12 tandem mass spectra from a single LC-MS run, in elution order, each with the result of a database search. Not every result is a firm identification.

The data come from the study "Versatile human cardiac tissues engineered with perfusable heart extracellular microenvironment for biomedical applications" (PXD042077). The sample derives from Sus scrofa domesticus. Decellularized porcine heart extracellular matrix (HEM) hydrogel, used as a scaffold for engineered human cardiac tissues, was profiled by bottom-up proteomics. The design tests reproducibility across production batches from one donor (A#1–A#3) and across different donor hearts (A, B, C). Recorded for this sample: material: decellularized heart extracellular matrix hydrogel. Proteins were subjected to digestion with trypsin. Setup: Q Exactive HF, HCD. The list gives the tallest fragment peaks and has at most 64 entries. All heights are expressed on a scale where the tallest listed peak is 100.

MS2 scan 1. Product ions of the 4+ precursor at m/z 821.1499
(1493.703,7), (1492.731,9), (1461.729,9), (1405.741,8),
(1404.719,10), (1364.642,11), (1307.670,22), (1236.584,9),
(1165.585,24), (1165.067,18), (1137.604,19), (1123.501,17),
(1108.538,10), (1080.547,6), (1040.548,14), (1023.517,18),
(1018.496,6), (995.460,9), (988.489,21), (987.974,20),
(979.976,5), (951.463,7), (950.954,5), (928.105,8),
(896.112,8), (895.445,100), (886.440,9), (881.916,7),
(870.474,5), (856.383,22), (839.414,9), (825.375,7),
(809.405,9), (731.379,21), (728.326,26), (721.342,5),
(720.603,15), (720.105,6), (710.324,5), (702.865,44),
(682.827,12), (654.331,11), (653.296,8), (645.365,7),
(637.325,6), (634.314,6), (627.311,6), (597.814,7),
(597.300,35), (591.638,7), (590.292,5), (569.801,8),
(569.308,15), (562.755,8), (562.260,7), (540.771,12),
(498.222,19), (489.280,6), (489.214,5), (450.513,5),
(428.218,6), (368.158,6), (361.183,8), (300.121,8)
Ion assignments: int(P(+15.99)GE) at 300.121, y(3) at 361.183, y(4) at 489.280, b(13)^2 at 562.260, y(11)^2 at 569.308, y(19)^3 at 597.300, y(12)^2 at 597.814, y(6) at 645.365, y(13)^2 at 654.331, b(16)^2 at 682.827, y(14)^2 at 702.865, y(15)^2 at 731.379, y(26)^3 at 809.405, b(10) at 856.383, y(8) at 870.474, y(19)-18^2 at 886.440, y(19)^2 at 895.445, y(20)-17^2 at 950.954, y(20)-17^2+i at 951.463, b(23)^2 at 987.974, y(22)^2 at 1023.517, y(10) at 1040.548, y(24)^2 at 1108.538, b(13) at 1123.501, y(11) at 1137.604, y(25)^2 at 1165.067, b(14) at 1236.584, y(13) at 1307.670, b(16) at 1364.642, y(14) at 1404.719, y(15) at 1461.729, b(17) at 1492.731
What it could be:
1) GAP(+15.99)GEKGEGGPP(+15.99)GIAGQP(+15.99)GGTGPP(+15.99)GPP(+15.99)GPQGVKGER (35%)

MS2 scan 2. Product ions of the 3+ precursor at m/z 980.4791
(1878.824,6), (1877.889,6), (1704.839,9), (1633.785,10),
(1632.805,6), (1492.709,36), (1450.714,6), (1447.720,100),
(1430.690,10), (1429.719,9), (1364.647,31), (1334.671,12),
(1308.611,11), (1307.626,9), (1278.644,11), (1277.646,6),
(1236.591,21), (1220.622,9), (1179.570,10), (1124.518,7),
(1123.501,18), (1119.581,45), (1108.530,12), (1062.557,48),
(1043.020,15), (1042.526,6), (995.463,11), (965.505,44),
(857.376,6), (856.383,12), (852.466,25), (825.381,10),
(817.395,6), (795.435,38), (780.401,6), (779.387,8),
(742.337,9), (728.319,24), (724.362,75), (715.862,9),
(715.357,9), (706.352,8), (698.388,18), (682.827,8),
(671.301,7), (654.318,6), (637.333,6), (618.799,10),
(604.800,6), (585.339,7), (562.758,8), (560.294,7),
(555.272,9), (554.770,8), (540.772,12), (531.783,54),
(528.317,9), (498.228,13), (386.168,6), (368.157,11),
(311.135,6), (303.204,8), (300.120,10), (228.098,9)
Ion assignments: int(P(+15.99)GG) at 228.098, int(P(+15.99)GE) at 300.120, y(3) at 303.204, int(P(+15.99)GGTG) at 386.168, y(5) at 528.317, y(11)^2 at 531.783, y(12)^2 at 560.294, y(6) at 585.339, b(14)^2 at 618.799, b(15)^2 at 654.318, b(16)^2 at 682.827, y(7) at 698.388, y(16)-18^2 at 715.357, y(16)-18^2+i at 715.862, y(16)^2 at 724.362, b(8) at 742.337, y(17)-18^2 at 779.387, y(8) at 795.435, y(9) at 852.466, b(10) at 856.383, y(10) at 965.505, y(23)^2 at 1042.526, y(11) at 1062.557, y(12) at 1119.581, b(13) at 1123.501, y(13) at 1220.622, b(14) at 1236.591, y(14) at 1277.646, b(15) at 1307.626, y(15) at 1334.671, b(16) at 1364.647, y(16)-18 at 1429.719, y(16)-17 at 1430.690, y(16) at 1447.720, b(17) at 1492.709, y(18) at 1632.805, b(22) at 1877.889
What it could be:
1) GAP(+15.99)GEKGEGGPP(+15.99)GIAGQP(+15.99)GGTGPP(+15.99)GPP(+15.99)GPQGVK (70%)

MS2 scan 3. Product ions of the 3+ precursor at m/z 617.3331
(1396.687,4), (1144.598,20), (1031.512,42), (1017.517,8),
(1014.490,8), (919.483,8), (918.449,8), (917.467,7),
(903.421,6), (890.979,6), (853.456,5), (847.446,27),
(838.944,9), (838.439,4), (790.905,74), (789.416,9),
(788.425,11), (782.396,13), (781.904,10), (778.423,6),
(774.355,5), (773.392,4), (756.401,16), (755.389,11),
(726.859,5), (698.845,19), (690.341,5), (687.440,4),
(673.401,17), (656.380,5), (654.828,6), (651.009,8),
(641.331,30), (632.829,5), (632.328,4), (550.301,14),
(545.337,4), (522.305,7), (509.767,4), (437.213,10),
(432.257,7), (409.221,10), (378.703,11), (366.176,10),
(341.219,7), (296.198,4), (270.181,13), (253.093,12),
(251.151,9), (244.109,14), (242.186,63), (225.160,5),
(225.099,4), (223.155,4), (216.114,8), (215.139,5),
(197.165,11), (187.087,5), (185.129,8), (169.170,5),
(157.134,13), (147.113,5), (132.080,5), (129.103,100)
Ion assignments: a(1) at 129.103, y(1) at 147.113, int(LA-28) at 157.134, int(LA) at 185.129, int(HL-28) at 223.155, int(DH-28) at 225.099, a(2) at 242.186, int(HL) at 251.151, int(DH) at 253.093, b(2) at 270.181, b(3) at 341.219, int(IDH) at 366.176, y(3) at 432.257, int(AIDH) at 437.213, y(4) at 545.337, y(10)-18^2 at 632.328, y(10)-18^2+i at 632.829, y(10)^2 at 641.331, y(5)-17 at 656.380, y(5) at 673.401, y(11)^2 at 698.845, y(12)^2 at 755.389, y(13)-18^2 at 781.904, y(13)-17^2 at 782.396, y(6) at 788.425, y(13)^2 at 790.905, y(14)-18^2 at 838.439, y(14)-18^2+i at 838.944, y(14)^2 at 847.446, y(7) at 917.467, y(8)-17 at 1014.490, y(8) at 1031.512, y(9) at 1144.598, y(11) at 1396.687
What it could be:
1) (+57.02)-VLAIDHLNEDQLREK (80%)

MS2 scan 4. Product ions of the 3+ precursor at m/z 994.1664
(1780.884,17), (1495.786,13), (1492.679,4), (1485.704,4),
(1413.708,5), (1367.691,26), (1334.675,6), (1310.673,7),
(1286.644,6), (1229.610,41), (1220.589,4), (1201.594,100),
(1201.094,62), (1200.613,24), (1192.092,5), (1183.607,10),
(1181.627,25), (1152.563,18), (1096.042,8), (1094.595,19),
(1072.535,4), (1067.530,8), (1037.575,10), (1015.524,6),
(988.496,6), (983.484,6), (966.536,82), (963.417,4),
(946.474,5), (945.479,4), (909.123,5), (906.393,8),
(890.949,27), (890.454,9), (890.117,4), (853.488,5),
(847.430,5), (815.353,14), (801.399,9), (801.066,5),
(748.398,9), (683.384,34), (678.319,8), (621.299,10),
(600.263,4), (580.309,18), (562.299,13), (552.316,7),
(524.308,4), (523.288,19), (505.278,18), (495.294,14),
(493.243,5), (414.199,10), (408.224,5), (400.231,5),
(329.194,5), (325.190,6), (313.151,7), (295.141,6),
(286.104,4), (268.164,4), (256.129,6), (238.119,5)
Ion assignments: b(3)-18 at 238.119, b(3) at 256.129, int(GPI) at 268.164, int(P(+15.99)GD) at 286.104, b(4)-18 at 295.141, b(4) at 313.151, int(GPIG) at 325.190, y(3) at 329.194, y(4) at 400.231, int(P(+15.99)GDK) at 414.199, int(PP(+15.99)GPAG) at 493.243, a(6) at 495.294, b(6)-18 at 505.278, b(6) at 523.288, a(7) at 552.316, b(7)-18 at 562.299, b(7) at 580.309, int(P(+15.99)GDKGE) at 600.263, y(7) at 683.384, y(16)^2 at 748.398, b(10) at 847.430, y(9) at 853.488, y(19)^2 at 890.949, y(30)^3 at 909.123, y(10) at 966.536, y(21)^2 at 983.484, parent-17^3 at 988.496, b(12) at 1015.524, y(11) at 1037.575, y(23)^2 at 1067.530, b(13) at 1072.535, y(12) at 1094.595, y(24)^2 at 1096.042, y(25)^2 at 1152.563, y(13) at 1181.627, y(26)-18^2 at 1192.092, y(26)^2 at 1201.094, y(26)^2+i at 1201.594, y(27)-18^2 at 1220.589, y(27)^2 at 1229.610, y(14) at 1310.673, y(29)^2 at 1334.675, y(15) at 1367.691, y(31)^2 at 1413.708, b(17) at 1485.704, y(16) at 1495.786, y(19) at 1780.884
What it could be:
1) GPTGPIGPP(+15.99)GPAGQP(+15.99)GDKGESGAP(+15.99)GLP(+15.99)GIAGPR (75%)

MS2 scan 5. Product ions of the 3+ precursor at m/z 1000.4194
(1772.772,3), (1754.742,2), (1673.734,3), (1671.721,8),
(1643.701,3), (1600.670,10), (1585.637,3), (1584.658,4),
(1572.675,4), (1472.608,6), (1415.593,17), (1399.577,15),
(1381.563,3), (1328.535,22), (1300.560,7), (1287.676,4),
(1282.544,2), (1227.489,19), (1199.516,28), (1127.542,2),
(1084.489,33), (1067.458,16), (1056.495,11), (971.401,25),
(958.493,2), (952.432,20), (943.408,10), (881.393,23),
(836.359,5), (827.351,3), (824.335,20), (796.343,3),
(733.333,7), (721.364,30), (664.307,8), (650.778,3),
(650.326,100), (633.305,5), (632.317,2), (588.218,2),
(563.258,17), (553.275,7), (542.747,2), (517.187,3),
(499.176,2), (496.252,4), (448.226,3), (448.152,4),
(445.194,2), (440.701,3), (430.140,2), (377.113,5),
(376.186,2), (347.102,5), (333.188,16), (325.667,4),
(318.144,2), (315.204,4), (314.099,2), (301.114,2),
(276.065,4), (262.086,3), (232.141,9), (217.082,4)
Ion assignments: int(DT) at 217.082, y(2) at 232.141, int(TC(+57.02)) at 262.086, int(C(+57.02)D) at 276.065, int(DGQ) at 301.114, int(PGY) at 318.144, y(6)^2 at 325.667, y(3) at 333.188, int(C(+57.02)DA) at 347.102, int(FLD) at 376.186, int(DTC(+57.02)) at 377.113, int(LDTD) at 445.194, int(ATC(+57.02)D) at 448.152, b(3) at 448.226, y(4) at 496.252, b(8)^2 at 542.747, y(5) at 553.275, b(4) at 563.258, y(6)-18 at 632.317, y(6)-17 at 633.305, y(6) at 650.326, b(10)^2 at 650.778, b(5) at 664.307, y(7) at 721.364, a(6) at 796.343, b(6) at 824.335, b(14)-18^2 at 827.351, b(14)^2 at 836.359, y(8) at 881.393, a(7) at 943.408, y(9) at 952.432, b(7) at 971.401, a(8) at 1056.495, y(10) at 1067.458, b(8) at 1084.489, b(9) at 1199.516, y(11) at 1227.489, b(10)-18 at 1282.544, b(10) at 1300.560, y(12) at 1328.535, y(13)-18 at 1381.563, y(13) at 1399.577, b(11) at 1415.593, b(12) at 1472.608, a(13) at 1572.675, y(15) at 1584.658, b(13) at 1600.670, b(14) at 1671.721, b(15)-18 at 1754.742, b(15) at 1772.772
What it could be:
1) (+57.02)-RFSDTC(+57.02)FLDTDGQATC(+57.02)DAC(+57.02)APGYTGR (50%)

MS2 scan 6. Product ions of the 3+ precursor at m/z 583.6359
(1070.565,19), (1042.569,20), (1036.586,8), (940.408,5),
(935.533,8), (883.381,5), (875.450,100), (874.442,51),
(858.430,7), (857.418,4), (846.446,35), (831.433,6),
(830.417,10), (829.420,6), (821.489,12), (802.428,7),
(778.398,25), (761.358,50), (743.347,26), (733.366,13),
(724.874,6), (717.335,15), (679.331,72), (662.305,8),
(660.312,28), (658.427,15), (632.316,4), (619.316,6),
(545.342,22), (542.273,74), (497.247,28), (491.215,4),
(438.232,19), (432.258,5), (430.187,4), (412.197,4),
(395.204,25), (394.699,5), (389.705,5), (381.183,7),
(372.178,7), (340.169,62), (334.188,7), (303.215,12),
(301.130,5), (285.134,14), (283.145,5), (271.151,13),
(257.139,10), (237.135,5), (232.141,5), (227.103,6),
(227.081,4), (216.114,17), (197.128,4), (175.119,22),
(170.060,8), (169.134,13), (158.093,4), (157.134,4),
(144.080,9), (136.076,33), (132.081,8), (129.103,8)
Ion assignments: Imm-Y at 136.076, y(1)-17 at 158.093, int(PV-28) at 169.134, y(1) at 175.119, int(PV) at 197.128, int(PE) at 227.103, y(2) at 232.141, int(VH) at 237.135, int(HF-28) at 257.139, b(2) at 271.151, int(HF) at 285.134, int(PVH) at 334.188, y(5)^2 at 340.169, b(6)-18^2 at 372.178, b(6)^2 at 381.183, y(6)^2 at 389.705, y(3) at 395.204, y(7)^2 at 438.232, int(PEYT) at 491.215, b(4) at 497.247, y(4) at 542.273, a(5) at 632.316, b(5) at 660.312, y(5)-17 at 662.305, y(5) at 679.331, a(6) at 733.366, b(6)-18 at 743.347, b(6) at 761.358, y(6) at 778.398, a(7) at 846.446, b(7)-17 at 857.418, y(7)-17 at 858.430, b(7) at 874.442, y(7) at 875.450, a(9) at 1042.569, b(9) at 1070.565
What it could be:
1) (+43.01)-ARPEYTLPVHFYGR (80%)

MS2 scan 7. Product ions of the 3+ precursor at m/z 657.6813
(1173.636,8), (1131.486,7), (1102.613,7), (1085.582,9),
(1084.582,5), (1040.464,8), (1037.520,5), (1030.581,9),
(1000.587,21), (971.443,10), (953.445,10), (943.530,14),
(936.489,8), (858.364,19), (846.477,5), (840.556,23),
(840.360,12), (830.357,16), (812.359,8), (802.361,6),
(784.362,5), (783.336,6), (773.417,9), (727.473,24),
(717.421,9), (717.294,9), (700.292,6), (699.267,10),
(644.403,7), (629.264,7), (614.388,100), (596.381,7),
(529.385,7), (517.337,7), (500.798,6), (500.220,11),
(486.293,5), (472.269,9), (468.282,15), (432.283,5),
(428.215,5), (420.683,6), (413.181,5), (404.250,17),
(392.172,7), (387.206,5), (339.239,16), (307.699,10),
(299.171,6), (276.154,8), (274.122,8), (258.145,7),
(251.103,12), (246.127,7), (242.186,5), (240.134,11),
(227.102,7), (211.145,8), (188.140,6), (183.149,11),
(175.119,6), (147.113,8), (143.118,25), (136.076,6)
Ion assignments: y(1) at 147.113, int(LP-28) at 183.149, int(LP) at 211.145, int(IK) at 242.186, int(LC(+57.02)-28) at 246.127, y(2)-18 at 258.145, int(LC(+57.02)) at 274.122, y(2) at 276.154, y(5)^2 at 307.699, int(PLK) at 339.239, int(LC(+57.02)L) at 387.206, b(7)-18^2 at 392.172, y(3) at 404.250, b(8)-18^2 at 420.683, int(PLKE) at 468.282, b(4) at 500.220, y(8)^2 at 500.798, y(4) at 517.337, y(5)-18 at 596.381, y(5) at 614.388, b(5) at 629.264, b(6) at 700.292, y(6) at 727.473, b(7)-18 at 783.336, b(8)-18 at 840.360, y(7) at 840.556, b(8) at 858.364, b(9)-18 at 953.445, b(9) at 971.443, y(8) at 1000.587, b(10) at 1131.486
What it could be:
1) C(+39.99)IKDEATGLC(+57.02)LLPLKEK (70%)

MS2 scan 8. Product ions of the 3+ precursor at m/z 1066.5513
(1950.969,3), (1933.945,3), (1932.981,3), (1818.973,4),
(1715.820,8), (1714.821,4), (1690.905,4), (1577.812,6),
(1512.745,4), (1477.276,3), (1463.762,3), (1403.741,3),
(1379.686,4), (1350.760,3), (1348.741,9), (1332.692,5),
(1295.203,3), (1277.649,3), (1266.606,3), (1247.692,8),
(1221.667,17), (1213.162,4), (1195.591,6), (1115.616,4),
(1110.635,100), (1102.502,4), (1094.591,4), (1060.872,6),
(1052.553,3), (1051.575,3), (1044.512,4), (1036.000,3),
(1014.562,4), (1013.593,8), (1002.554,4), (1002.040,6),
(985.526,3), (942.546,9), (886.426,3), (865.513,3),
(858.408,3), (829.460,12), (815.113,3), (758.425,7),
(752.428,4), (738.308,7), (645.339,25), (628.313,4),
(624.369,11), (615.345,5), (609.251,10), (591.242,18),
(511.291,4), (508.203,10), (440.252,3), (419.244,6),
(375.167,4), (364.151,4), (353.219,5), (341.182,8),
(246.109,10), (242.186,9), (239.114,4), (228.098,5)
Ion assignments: b(2)-18 at 228.098, int(TH) at 239.114, b(2) at 246.109, int(PDK) at 341.182, int(PALA) at 353.219, int(FDT) at 364.151, b(3)-18 at 375.167, y(3) at 419.244, int(PDKV) at 440.252, b(4) at 508.203, int(PDKVA) at 511.291, b(5)-18 at 591.242, b(5) at 609.251, y(11)-18^2 at 615.345, int(PDKVAI) at 624.369, y(5)-17 at 628.313, y(5) at 645.339, b(6)-18 at 738.308, y(6) at 758.425, y(7) at 829.460, y(8) at 942.546, y(18)^2 at 1002.040, y(9) at 1013.593, b(18)-17^2 at 1036.000, b(18)^2 at 1044.512, y(19)^2 at 1051.575, parent-17^3 at 1060.872, y(10) at 1110.635, y(20)^2 at 1115.616, y(22)-17^2 at 1213.162, y(22)^2 at 1221.667, y(11) at 1247.692, b(11) at 1266.606, y(23)^2 at 1295.203, y(12) at 1348.741, b(12) at 1379.686, y(13) at 1463.762, y(14) at 1577.812, y(15) at 1690.905, y(16) at 1818.973, b(17) at 1950.969
What it could be:
1) (+57.02)-TSFDTFPDKVAIQLNDTHPALAIPELMR (75%)

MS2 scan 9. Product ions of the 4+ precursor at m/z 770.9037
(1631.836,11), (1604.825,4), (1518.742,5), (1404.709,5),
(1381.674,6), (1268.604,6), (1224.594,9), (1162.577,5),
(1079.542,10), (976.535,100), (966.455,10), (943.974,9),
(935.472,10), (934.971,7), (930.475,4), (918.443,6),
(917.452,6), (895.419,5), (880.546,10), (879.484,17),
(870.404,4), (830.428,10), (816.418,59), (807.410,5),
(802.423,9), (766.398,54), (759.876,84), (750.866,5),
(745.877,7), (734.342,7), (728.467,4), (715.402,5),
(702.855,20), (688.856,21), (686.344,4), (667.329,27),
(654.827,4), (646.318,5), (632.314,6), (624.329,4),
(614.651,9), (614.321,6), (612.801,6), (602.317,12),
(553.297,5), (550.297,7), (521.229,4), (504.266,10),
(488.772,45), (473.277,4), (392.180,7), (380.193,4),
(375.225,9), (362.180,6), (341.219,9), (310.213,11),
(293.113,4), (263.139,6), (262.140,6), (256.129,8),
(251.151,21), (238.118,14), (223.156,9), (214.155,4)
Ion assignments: none made
What it could be: no reliable match

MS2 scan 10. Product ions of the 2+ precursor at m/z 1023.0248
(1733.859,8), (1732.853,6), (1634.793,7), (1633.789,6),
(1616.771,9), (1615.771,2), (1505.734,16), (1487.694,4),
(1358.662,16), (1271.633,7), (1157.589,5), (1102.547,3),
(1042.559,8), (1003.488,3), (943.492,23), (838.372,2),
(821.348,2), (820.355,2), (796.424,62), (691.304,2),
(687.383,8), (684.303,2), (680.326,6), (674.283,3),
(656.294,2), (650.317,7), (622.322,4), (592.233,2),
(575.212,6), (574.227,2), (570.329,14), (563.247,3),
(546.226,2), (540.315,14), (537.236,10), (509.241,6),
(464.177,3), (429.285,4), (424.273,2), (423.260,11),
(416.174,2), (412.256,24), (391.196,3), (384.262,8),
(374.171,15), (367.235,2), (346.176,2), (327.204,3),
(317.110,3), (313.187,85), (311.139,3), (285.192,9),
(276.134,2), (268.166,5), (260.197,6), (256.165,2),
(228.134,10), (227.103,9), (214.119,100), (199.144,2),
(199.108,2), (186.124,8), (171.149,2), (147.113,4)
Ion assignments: y(1) at 147.113, int(VV-28) at 171.149, a(2) at 186.124, int(PE-28) at 199.108, int(VV) at 199.144, b(2) at 214.119, int(PE) at 227.103, int(VQ) at 228.134, int(GVV) at 256.165, y(2) at 260.197, int(QF) at 276.134, a(3) at 285.192, int(FY) at 311.139, b(3) at 313.187, int(SND) at 317.110, int(VVQ) at 327.204, int(FPE) at 374.171, a(4) at 384.262, b(4) at 412.256, y(3) at 423.260, int(FSND) at 464.177, int(PEFY) at 537.236, b(5) at 540.315, y(4) at 570.329, int(PEFYL) at 650.317, b(6) at 687.383, y(6) at 796.424, y(7) at 943.492, b(9) at 1003.488, y(8) at 1042.559, b(10) at 1102.547, y(9) at 1157.589, y(10) at 1271.633, y(11) at 1358.662, y(12) at 1505.734, y(13)-18 at 1615.771, y(13)-17 at 1616.771, y(13) at 1633.789, y(13)+i at 1634.793, y(14) at 1732.853, y(14)+i at 1733.859
What it could be:
1) (+57.02)-VGVVQFSNDVFPEFYLK (75%)

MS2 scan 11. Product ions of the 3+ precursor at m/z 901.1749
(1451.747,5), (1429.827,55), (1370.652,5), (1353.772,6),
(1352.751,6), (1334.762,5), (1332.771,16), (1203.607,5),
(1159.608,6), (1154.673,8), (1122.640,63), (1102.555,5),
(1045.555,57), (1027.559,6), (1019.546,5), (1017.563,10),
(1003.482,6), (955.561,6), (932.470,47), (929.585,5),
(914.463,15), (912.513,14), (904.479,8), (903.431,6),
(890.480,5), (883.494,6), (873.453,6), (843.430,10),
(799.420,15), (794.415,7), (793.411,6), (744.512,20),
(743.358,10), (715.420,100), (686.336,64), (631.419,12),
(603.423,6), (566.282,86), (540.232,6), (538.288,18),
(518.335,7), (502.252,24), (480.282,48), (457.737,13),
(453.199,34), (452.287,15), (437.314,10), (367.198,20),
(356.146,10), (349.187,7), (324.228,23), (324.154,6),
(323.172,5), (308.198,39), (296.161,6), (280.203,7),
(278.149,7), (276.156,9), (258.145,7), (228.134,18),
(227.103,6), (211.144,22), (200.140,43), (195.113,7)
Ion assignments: a(2) at 200.140, b(2) at 228.134, y(2)-18 at 258.145, y(2) at 276.156, int(PPT-18) at 278.149, int(PPT) at 296.161, int(IPP) at 308.198, int(PPE) at 324.154, int(IPL) at 324.228, int(PEE) at 356.146, int(PPTA) at 367.198, int(IPLL) at 437.314, int(PPEE) at 453.199, int(PPTAI) at 480.282, y(4) at 502.252, int(PPIPL) at 518.335, int(PSPEE) at 540.232, int(PPEEI) at 566.282, int(PPIPLL) at 631.419, y(6) at 686.336, y(13)^2 at 715.420, b(7) at 793.411, y(7) at 799.420, y(8) at 912.513, y(10) at 1122.640, b(11) at 1159.608, y(12) at 1332.771, y(13) at 1429.827
What it could be:
1) (+57.02)-AVPPEEIPPTAIPPIPLLLPSPEEK (35%)

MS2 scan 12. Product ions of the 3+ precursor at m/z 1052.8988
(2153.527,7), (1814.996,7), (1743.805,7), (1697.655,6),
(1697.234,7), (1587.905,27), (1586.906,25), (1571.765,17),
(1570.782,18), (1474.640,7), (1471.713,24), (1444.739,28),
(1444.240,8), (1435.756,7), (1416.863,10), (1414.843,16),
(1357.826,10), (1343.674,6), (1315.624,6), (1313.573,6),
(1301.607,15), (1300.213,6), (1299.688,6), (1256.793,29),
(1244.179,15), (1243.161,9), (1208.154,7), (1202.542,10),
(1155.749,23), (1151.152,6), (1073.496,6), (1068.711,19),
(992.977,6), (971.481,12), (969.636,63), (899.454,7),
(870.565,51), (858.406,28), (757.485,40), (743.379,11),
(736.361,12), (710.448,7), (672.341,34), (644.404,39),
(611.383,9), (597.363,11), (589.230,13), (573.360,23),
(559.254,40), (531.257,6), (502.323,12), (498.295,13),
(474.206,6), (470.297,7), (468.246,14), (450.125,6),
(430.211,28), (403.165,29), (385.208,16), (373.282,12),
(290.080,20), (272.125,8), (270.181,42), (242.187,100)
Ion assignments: a(2) at 242.187, b(2) at 270.181, int(VGD) at 272.125, int(C(+57.02)E) at 290.080, y(3) at 373.282, int(IAAE) at 385.208, int(LC(+57.02)E) at 403.165, b(3) at 430.211, int(C(+57.02)ELA) at 474.206, y(4) at 502.323, a(4) at 531.257, b(4) at 559.254, y(5) at 573.360, y(6) at 644.404, b(5) at 672.341, b(12)^2 at 736.361, b(6) at 743.379, y(7) at 757.485, b(7) at 858.406, y(8) at 870.565, y(9) at 969.636, b(8) at 971.481, b(18)-17^2 at 992.977, y(10) at 1068.711, y(11) at 1155.749, y(24)^2 at 1243.161, y(12) at 1256.793, y(13) at 1357.826, y(14) at 1414.843, y(27)-17^2 at 1435.756, y(27)^2 at 1444.240, b(12) at 1471.713, b(13) at 1570.782, y(16) at 1586.906, y(16)+i at 1587.905, y(18) at 1814.996
What it could be:
1) (+57.02)-VLC(+57.02)ELADLQDKEVGDGTTSVVIIAAELLK (70%)